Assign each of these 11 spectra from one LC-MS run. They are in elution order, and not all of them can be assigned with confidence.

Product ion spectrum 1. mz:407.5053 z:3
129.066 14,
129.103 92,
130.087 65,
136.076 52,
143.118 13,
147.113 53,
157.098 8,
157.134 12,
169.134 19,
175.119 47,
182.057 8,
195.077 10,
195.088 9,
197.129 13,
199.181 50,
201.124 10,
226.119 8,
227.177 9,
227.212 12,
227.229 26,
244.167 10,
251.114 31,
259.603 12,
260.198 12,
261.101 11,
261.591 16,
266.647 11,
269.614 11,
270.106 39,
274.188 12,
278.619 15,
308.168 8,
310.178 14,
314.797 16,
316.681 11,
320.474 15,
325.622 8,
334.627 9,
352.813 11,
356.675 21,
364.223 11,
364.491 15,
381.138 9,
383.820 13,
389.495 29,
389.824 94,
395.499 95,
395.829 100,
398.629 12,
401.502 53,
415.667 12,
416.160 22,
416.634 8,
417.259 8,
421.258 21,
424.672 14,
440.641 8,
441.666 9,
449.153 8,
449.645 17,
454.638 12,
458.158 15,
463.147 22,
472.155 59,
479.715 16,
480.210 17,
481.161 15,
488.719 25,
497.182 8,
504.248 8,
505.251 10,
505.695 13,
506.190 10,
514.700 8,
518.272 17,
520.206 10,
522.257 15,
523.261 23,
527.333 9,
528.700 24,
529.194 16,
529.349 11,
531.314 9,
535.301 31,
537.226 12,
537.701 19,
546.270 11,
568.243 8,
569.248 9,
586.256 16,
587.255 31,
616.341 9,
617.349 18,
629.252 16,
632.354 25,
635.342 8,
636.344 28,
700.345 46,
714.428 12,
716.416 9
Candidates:
* EDKYEEEIK + a calcium ion in place of two protons (+37.947 Da) (site open) (probable)
Assigned peaks:
- y(1), 147.113
- y(2), 260.198
- y(6)²⁺, 424.672
- y(7)²⁺, 488.719
- y(8)³⁺, 364.491
- b(6)²⁺, 416.634
- b(7)²⁺, 481.161
- b(8)²⁺, 537.701
- y(1)-H2O, 129.103
- y(1)-NH3, 130.087
- y(5)-NH3²⁺, 334.627
- y(6)-H2O²⁺, 415.667
- y(6)-NH3²⁺, 416.160
- y(7)-H2O²⁺, 479.715
- y(7)-NH3²⁺, 480.210
- y(8)-H2O²⁺, 537.226
- b(7)-H2O²⁺, 472.155
- b(8)-H2O²⁺, 528.700
- b(8)-NH3²⁺, 529.194
- precursor-H2O³⁺, 401.502
- Imm-Y, 136.076

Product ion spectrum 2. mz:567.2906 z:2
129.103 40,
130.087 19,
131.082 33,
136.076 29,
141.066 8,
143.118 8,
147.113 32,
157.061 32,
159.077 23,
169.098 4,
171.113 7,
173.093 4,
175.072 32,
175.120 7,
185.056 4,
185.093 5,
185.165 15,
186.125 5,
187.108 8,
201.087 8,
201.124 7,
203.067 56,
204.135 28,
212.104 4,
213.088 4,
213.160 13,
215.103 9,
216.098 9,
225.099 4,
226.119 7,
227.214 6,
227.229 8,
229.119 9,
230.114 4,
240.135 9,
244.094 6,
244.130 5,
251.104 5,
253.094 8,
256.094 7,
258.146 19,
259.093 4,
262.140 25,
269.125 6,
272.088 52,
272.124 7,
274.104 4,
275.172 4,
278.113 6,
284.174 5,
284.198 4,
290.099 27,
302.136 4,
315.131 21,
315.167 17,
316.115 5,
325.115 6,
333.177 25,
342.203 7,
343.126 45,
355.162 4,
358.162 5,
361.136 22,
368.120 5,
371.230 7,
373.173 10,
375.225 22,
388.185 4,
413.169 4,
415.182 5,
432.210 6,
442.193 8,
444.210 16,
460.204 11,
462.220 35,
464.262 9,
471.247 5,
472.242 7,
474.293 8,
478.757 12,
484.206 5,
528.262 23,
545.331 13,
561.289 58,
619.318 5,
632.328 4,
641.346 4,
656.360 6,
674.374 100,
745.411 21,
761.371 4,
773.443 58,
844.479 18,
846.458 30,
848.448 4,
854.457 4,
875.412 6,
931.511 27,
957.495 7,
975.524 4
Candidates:
* SDSAVIVEEGK (secure)
Precursor error: +4.8 ppm
Matched intensity: 68%
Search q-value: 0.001
Protein's organism: Danio rerio
Assigned peaks:
- y(1), 147.113
- y(2), 204.135
- y(3), 333.177
- y(4), 462.220
- y(5), 561.289
- y(6), 674.374
- y(7), 773.443
- y(8), 844.479
- y(9), 931.511
- b(2), 203.067
- b(3), 290.099
- b(4), 361.136
- b(5), 460.204
- y(1)-H2O, 129.103
- y(1)-NH3, 130.087
- y(2)-H2O, 186.125
- y(2)-NH3, 187.108
- y(3)-H2O, 315.167
- y(4)-H2O, 444.210
- y(6)-H2O, 656.360
- b(2)-H2O, 185.056
- b(3)-H2O, 272.088
- b(4)-H2O, 343.126
- b(5)-H2O, 442.193
- a(2), 175.072
- a(5), 432.210
- int SA-CO, 131.082
- int SA-H2O, 141.066
- int AV-CO, 143.118
- int SA, 159.077
- int AV, 171.113
- int VI-CO, 185.165
- int VE-CO, 201.124
- int VI, 213.160
- int VE, 229.119
- int SAV-H2O, 240.135
- int DSA-H2O, 256.094
- int SAV, 258.146
- int EE, 259.093
- int DSA, 274.104
- int AVI, 284.198
- int EEG, 316.115
- int IVE, 342.203
- int VEE, 358.162
- int SAVI, 371.230
- int DSAV, 373.173
- int VEEG, 415.182
- int IVEE, 471.247

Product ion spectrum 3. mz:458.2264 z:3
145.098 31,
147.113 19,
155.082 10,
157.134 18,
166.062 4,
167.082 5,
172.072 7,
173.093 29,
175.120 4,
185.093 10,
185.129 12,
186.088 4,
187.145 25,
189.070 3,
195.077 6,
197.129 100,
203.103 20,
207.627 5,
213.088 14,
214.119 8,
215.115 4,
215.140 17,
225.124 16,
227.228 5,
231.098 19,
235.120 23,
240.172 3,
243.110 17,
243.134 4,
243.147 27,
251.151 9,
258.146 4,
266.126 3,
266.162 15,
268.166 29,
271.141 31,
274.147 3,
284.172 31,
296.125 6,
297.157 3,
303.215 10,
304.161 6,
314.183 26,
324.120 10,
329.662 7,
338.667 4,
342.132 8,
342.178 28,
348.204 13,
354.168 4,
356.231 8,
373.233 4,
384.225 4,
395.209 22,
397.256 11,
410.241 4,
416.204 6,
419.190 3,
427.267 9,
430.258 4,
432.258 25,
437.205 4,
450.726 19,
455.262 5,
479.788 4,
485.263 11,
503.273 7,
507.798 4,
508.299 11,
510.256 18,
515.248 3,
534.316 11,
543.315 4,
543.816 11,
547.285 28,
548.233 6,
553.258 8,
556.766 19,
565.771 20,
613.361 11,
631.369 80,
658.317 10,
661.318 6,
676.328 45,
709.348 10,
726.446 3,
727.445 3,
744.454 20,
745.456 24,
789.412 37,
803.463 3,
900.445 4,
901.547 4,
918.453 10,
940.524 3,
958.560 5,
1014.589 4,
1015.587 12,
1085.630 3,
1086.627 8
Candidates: no confident match

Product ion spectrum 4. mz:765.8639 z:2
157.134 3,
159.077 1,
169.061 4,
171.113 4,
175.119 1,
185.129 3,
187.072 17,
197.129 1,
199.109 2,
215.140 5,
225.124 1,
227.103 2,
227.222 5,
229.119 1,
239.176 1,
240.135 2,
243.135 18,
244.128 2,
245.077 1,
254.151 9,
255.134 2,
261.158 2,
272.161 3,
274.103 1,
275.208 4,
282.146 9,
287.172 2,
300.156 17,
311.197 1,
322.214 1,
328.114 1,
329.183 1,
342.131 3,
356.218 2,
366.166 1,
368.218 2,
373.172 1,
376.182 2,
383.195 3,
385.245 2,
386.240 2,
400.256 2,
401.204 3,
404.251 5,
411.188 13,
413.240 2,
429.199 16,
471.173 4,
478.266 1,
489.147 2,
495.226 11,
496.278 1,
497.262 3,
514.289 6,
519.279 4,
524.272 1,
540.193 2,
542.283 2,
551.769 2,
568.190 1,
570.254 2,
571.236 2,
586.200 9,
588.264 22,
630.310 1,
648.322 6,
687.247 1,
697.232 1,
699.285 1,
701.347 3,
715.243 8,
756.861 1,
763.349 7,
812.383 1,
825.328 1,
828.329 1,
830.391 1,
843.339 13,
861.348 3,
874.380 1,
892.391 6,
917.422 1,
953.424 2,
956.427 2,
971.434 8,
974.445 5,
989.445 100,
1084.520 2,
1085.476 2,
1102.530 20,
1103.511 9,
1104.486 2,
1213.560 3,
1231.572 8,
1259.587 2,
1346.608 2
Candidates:
* EGLELPEDEDEKK (probable)
Precursor error: +2.3 ppm
Matched intensity: 71%
Assigned peaks:
- y(2), 275.208
- y(3), 404.251
- y(4), 519.279
- y(5), 648.322
- y(6), 763.349
- y(7), 892.391
- y(8), 989.445
- y(8)²⁺, 495.226
- y(9), 1102.530
- y(9)²⁺, 551.769
- y(10), 1231.572
- y(12)²⁺, 701.347
- b(2), 187.072
- b(3), 300.156
- b(4), 429.199
- b(5), 542.283
- y(3)-H2O, 386.240
- y(5)-H2O, 630.310
- y(6)-H2O²⁺, 373.172
- y(7)-H2O, 874.380
- y(8)-H2O, 971.434
- y(9)-H2O, 1084.520
- y(10)-H2O, 1213.560
- b(2)-H2O, 169.061
- b(3)-H2O, 282.146
- b(4)-H2O, 411.188
- b(5)-H2O, 524.272
- a(2), 159.077
- a(3), 272.161
- a(4), 401.204
- a(5), 514.289
- precursor-H2O²⁺, 756.861
- int GL, 171.113
- int PE-CO, 199.109
- int LE-CO, 215.140
- int LE-H2O, 225.124
- int PE, 227.103
- int LE, 243.135
- int ED, 245.077
- int PED, 342.131
- int LEL, 356.218
- int GLEL, 413.240
- int PEDE, 471.173
- int EDED, 489.147
- int PEDED, 586.200
- int PEDEDE, 715.243

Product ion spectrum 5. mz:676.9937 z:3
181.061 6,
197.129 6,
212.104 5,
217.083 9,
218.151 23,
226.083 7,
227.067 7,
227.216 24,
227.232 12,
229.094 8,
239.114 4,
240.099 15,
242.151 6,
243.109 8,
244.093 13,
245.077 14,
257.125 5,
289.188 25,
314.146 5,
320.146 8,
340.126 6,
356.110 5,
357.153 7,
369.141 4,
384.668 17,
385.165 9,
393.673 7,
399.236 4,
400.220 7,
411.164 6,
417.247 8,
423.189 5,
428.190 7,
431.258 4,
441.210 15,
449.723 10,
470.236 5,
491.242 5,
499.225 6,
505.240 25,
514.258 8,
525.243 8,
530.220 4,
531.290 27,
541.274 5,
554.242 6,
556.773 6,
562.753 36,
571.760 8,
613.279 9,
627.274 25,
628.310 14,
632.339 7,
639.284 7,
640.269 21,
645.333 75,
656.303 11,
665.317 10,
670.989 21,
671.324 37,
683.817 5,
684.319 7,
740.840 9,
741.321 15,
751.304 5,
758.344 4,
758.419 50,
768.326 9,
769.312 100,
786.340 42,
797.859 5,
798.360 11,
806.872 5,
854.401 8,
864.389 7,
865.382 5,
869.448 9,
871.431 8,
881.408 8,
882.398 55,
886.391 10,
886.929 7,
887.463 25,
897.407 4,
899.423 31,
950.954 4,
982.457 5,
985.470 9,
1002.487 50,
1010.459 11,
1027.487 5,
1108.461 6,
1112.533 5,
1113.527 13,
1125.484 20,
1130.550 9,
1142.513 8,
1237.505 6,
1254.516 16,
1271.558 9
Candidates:
* QQERDELQDEINNQAAK (secure)
Precursor error: +4.2 ppm
Matched intensity: 84%
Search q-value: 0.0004
Protein's organism: Danio rerio
Assigned peaks:
- y(2), 218.151
- y(3), 289.188
- y(4), 417.247
- y(5), 531.290
- y(6), 645.333
- y(7), 758.419
- y(8), 887.463
- y(9), 1002.487
- y(10), 1130.550
- y(15)²⁺, 886.929
- y(16)²⁺, 950.954
- b(2), 257.125
- b(6), 786.340
- b(6)²⁺, 393.673
- b(7), 899.423
- b(8), 1027.487
- b(9), 1142.513
- b(9)²⁺, 571.760
- b(10), 1271.558
- b(13)²⁺, 806.872
- y(4)-H2O, 399.236
- y(4)-NH3, 400.220
- y(5)-NH3, 514.258
- y(6)-NH3, 628.310
- y(8)-H2O, 869.448
- y(9)-NH3, 985.470
- y(10)-H2O, 1112.533
- y(10)-NH3, 1113.527
- y(10)-H2O²⁺, 556.773
- b(2)-H2O, 239.114
- b(2)-NH3, 240.099
- b(3)-NH3, 369.141
- b(4)-NH3, 525.243
- b(5)-H2O, 639.284
- b(5)-NH3, 640.269
- b(5)-H2O²⁺, 320.146
- b(6)-H2O, 768.326
- b(6)-NH3, 769.312
- b(6)-H2O²⁺, 384.668
- b(6)-NH3²⁺, 385.165
- b(7)-H2O, 881.408
- b(7)-NH3, 882.398
- b(7)-H2O²⁺, 441.210
- b(8)-NH3, 1010.459
- b(8)-H2O²⁺, 505.240
- b(9)-NH3, 1125.484
- b(9)-H2O²⁺, 562.753
- b(10)-NH3, 1254.516
- b(10)-H2O²⁺, 627.274
- b(11)-H2O²⁺, 683.817
- b(12)-H2O²⁺, 740.840
- b(13)-H2O²⁺, 797.859
- b(13)-NH3²⁺, 798.360
- b(15)-H2O²⁺, 897.407
- a(6), 758.344
- a(7), 871.431
- precursor-H2O³⁺, 670.989
- precursor-NH3³⁺, 671.324
- int DE-CO, 217.083
- int DE-H2O, 227.067
- int NN, 229.094
- int LQ, 242.151
- int NQ, 243.109
- int QD, 244.093
- int DE, 245.077
- int NQA, 314.146
- int NNQ, 357.153
- int NNQA, 428.190
- int INNQ, 470.236
- int ERDE, 530.220
- b(11)-H2O²⁺ isotope, 684.319

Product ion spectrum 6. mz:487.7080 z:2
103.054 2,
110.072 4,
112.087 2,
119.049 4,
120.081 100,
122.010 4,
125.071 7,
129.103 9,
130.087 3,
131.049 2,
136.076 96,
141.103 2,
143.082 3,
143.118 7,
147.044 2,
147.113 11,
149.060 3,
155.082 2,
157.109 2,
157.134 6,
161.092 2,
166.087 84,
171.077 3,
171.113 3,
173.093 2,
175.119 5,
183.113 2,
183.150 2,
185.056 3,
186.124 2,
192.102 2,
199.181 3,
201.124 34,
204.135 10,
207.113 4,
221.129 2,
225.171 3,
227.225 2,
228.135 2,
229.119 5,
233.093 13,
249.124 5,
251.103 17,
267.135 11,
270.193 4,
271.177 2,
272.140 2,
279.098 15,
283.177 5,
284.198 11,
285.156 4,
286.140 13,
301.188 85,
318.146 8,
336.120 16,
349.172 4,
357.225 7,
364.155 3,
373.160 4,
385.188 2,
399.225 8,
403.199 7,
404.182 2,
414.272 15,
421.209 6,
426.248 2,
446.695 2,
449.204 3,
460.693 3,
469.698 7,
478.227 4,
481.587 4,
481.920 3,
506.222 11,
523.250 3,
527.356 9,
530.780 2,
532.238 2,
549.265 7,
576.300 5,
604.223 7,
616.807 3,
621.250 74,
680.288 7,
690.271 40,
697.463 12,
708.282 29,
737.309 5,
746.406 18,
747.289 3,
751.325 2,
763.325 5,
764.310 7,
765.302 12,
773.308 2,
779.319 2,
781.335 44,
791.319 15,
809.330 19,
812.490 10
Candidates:
* RLSC[+45.9877]DSTF (probable)
Protein's organism: Danio rerio
Assigned peaks:
- y(1), 166.087
- y(2), 267.135
- b(2), 270.193
- b(3), 357.225
- b(4), 506.222
- b(5), 621.250
- b(6), 708.282
- b(7), 809.330
- y(2)-H2O, 249.124
- b(5)-NH3, 604.223
- b(6)-H2O, 690.271
- b(7)-H2O, 791.319
- a(4), 478.227
- a(6), 680.288
- a(7), 781.335
- Imm-R-NH3, 112.087
- Imm-F, 120.081

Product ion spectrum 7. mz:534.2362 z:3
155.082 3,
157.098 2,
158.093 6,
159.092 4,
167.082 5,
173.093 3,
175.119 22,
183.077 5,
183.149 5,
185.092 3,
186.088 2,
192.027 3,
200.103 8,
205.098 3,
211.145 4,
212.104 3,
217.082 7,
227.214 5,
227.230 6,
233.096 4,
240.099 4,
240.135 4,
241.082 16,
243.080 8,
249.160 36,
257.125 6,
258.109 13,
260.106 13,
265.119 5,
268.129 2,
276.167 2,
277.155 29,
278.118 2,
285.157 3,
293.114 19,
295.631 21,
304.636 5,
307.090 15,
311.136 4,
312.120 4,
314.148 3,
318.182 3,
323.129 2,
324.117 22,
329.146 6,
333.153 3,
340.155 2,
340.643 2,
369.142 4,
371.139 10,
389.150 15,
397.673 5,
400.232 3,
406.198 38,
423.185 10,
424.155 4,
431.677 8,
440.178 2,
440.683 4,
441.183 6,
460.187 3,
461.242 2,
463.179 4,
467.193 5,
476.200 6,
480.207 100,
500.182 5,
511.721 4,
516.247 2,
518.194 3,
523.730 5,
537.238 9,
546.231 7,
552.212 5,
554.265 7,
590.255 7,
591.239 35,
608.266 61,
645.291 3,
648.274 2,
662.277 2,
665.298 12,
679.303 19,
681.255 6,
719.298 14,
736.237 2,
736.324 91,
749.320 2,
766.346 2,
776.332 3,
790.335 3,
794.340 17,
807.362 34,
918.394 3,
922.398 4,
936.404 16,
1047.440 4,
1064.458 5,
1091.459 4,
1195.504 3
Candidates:
* IYEMQEAGAQGVC[+45.9877]R (probable)
Assigned peaks:
- y(1), 175.119
- y(2), 324.117
- y(3), 423.185
- y(4), 480.207
- y(5), 608.266
- y(5)²⁺, 304.636
- y(6), 679.303
- y(6)²⁺, 340.155
- y(7), 736.324
- y(8), 807.362
- y(9), 936.404
- y(10), 1064.458
- y(11), 1195.504
- b(2), 277.155
- b(3), 406.198
- b(4), 537.238
- b(5), 665.298
- b(6), 794.340
- b(8), 922.398
- y(1)-NH3, 158.093
- y(2)-NH3, 307.090
- y(4)-NH3, 463.179
- y(5)-NH3, 591.239
- y(6)-NH3, 662.277
- y(7)-NH3, 719.298
- y(8)-NH3, 790.335
- y(9)-H2O, 918.394
- y(10)-NH3, 1047.440
- y(10)-H2O²⁺, 523.730
- b(5)-NH3, 648.274
- b(6)-H2O, 776.332
- a(2), 249.160
- a(6), 766.346
- int GV, 157.098
- int QG, 186.088
- int AQ, 200.103
- int QE-H2O, 240.099
- int GAQ, 257.125
- int QE, 258.109
- int MQ, 260.106
- int YE-CO, 265.119
- int QGV, 285.157
- int YE, 293.114
- int QEA-H2O, 311.136
- int GAQG, 314.148
- int QEA, 329.146
- int EMQ-H2O, 371.139
- int EMQ, 389.150
- int YEM, 424.155
- int MQEA, 460.187
- int EMQE, 518.194
- int YEMQ, 552.212

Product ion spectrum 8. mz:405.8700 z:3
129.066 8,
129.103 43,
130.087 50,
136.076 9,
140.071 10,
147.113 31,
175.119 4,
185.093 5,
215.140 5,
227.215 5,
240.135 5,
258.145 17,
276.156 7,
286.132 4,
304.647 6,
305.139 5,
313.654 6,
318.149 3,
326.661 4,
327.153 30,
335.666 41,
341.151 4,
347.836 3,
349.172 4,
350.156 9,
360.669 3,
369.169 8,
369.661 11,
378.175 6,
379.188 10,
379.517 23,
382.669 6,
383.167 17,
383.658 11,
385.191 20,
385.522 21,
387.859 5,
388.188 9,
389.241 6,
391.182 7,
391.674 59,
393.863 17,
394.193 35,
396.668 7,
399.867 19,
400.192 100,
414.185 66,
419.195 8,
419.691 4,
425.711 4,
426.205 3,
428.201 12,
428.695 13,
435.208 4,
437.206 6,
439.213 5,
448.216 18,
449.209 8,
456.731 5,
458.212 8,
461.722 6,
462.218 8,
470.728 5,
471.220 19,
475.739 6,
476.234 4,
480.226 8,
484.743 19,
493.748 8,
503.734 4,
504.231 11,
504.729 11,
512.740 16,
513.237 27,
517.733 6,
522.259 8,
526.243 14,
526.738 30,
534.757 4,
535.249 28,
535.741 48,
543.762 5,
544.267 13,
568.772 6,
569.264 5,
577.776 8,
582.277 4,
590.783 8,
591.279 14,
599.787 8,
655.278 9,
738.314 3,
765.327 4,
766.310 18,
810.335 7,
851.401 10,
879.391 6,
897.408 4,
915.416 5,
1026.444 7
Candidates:
* QTLAFVEIEK and a calcium ion in place of two protons (+37.947 Da), position not fixed by the fragments (probable)
Assigned peaks:
- y(1), 147.113
- y(2), 276.156
- y(3), 389.241
- y(7)²⁺, 437.206
- y(8)²⁺, 493.748
- y(9)²⁺, 544.267
- y(1)-H2O, 129.103
- y(1)-NH3, 130.087
- y(2)-H2O, 258.145
- y(7)-H2O²⁺, 428.201
- y(7)-NH3²⁺, 428.695
- y(8)-H2O²⁺, 484.743
- b(7)-NH3, 810.335
- precursor-H2O³⁺, 399.867
- precursor-NH3³⁺, 400.192

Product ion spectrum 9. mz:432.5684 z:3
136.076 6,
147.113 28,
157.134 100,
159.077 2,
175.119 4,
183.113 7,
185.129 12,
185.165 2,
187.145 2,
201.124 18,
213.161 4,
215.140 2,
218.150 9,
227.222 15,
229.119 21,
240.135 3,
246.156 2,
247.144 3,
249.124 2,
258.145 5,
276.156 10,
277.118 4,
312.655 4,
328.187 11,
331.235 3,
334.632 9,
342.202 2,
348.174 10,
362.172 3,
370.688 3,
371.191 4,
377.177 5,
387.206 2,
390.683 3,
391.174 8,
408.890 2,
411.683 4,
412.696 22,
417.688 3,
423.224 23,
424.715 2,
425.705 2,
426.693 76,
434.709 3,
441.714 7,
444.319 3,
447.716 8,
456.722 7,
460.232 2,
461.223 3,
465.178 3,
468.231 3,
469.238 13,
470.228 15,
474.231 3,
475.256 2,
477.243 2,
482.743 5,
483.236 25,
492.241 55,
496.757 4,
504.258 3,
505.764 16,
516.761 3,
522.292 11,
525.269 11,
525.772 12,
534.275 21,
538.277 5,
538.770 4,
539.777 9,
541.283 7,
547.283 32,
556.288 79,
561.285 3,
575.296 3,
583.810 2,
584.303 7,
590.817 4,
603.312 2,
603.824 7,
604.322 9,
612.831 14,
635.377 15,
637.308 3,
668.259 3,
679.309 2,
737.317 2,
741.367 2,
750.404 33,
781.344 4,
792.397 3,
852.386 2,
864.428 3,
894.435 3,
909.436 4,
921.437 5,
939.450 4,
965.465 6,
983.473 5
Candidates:
* AITGASLAEILAK and a calcium ion in place of two protons (+37.947 Da), position not fixed by the fragments (probable)
Protein's organism: Danio rerio
Assigned peaks:
- y(1), 147.113
- y(2), 218.150
- y(3), 331.235
- y(4), 444.319
- y(10)²⁺, 505.764
- y(11)²⁺, 556.288
- y(12)²⁺, 612.831
- y(12)³⁺, 408.890
- b(2), 185.129
- b(9), 852.386
- b(10), 965.465
- y(2)-NH3, 201.124
- y(10)-H2O²⁺, 496.757
- y(11)-H2O²⁺, 547.283
- y(12)-H2O²⁺, 603.824
- y(12)-NH3²⁺, 604.322
- a(2), 157.134

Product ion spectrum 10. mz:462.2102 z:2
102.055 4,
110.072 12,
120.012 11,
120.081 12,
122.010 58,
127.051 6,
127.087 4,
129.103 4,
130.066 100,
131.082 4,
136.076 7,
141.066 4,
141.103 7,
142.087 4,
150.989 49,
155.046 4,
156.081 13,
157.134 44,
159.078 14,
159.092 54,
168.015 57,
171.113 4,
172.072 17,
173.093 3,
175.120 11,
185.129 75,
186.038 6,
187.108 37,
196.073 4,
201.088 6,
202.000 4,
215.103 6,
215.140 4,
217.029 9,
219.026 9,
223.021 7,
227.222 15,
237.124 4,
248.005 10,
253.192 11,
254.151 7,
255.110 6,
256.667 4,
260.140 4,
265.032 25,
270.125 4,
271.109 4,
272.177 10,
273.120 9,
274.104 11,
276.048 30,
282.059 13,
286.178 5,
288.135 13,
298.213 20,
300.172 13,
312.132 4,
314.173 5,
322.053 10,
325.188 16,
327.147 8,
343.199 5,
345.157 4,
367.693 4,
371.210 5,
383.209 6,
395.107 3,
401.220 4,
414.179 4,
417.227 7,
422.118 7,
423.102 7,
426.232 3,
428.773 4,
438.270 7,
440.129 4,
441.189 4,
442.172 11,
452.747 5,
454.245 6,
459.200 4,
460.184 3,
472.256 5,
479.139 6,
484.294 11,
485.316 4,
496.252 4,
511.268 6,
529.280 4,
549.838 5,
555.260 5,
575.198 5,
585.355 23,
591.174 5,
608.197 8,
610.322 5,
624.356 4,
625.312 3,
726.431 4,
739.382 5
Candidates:
* IAIWTGNC[+45.9877] (favoured)
Assigned peaks:
- y(1), 168.015
- y(2), 282.059
- y(4), 440.129
- b(2), 185.129
- b(3), 298.213
- b(4), 484.294
- y(2)-NH3, 265.032
- y(3)-NH3, 322.053
- y(4)-H2O, 422.118
- y(4)-NH3, 423.102
- y(5)-H2O, 608.197
- b(6)-H2O, 624.356
- b(7)-NH3, 739.382
- a(2), 157.134
- int TGN-H2O, 255.110
- int TGN, 273.120
- int WTG-H2O, 327.147
- int WTG, 345.157
- int AIW, 371.210
- int IWT-H2O, 383.209
- int IWT, 401.220
- int WTGN, 459.200
- int AIWT, 472.256
- Imm-W, 159.092

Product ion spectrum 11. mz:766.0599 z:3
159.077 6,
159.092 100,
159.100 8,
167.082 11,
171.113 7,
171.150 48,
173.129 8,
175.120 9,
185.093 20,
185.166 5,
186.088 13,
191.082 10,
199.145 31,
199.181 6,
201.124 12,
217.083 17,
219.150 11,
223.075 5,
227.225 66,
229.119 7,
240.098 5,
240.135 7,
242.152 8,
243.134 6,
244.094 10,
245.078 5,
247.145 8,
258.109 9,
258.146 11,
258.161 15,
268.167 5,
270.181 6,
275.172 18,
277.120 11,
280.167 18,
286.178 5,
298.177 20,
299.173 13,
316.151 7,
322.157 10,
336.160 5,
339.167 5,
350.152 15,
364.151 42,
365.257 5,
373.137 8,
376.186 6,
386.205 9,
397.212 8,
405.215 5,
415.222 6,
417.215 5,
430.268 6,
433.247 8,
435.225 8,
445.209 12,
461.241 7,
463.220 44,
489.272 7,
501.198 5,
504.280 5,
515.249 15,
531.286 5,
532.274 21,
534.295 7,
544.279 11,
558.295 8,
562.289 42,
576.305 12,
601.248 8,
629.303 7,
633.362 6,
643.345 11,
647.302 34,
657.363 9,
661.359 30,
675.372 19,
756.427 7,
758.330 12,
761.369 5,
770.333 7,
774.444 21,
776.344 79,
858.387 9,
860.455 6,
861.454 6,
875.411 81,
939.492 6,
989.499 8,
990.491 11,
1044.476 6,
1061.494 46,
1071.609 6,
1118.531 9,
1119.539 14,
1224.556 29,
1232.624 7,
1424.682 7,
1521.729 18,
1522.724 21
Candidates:
* VVSEFVIPSIYWVEDQEQK with an M+1 precursor (secure)
Matched intensity: 73%
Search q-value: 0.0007
Protein's organism: Danio rerio
Assigned peaks:
- y(2), 275.172
- y(4), 532.274
- y(5), 647.302
- y(6), 776.344
- y(7), 875.411
- y(8), 1061.494
- y(9), 1224.556
- y(11), 1424.682
- y(12), 1521.729
- y(12)²⁺, 761.369
- b(2), 199.145
- b(3), 286.178
- b(4), 415.222
- b(5), 562.289
- b(6), 661.359
- b(7), 774.444
- b(10), 1071.609
- y(2)-NH3, 258.146
- y(3)-H2O, 386.205
- y(4)-NH3, 515.249
- y(6)-H2O, 758.330
- y(7)-NH3, 858.387
- y(8)-NH3, 1044.476
- b(3)-H2O, 268.167
- b(4)-H2O, 397.212
- b(5)-H2O, 544.279
- b(6)-H2O, 643.345
- b(7)-H2O, 756.427
- a(2), 171.150
- a(5), 534.295
- a(6), 633.362
- int PS-H2O, 167.082
- int SI-CO, 173.129
- int PS, 185.093
- int SI, 201.124
- int SE, 217.083
- int FV-CO, 219.150
- int VE, 229.119
- int QE-H2O, 240.098
- int DQ, 244.094
- int ED, 245.078
- int FV, 247.145
- int QE, 258.109
- int EF, 277.120
- int IPS-H2O, 280.167
- int IPS, 298.177
- int VSE, 316.151
- int YW-CO, 322.157
- int YW, 350.152
- int SEF, 364.151
- int EDQ, 373.137
- int EFV, 376.186
- int PSIY, 461.241
- int VSEF, 463.220
- int EFVI, 489.272
- int DQEQ, 501.198
- Imm-W, 159.092
- y(12) isotope, 1522.724

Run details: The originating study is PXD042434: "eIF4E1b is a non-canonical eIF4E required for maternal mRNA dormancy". This one is from Danio rerio. Proteins were digested with trypsin. Fragment ions were generated by HCD.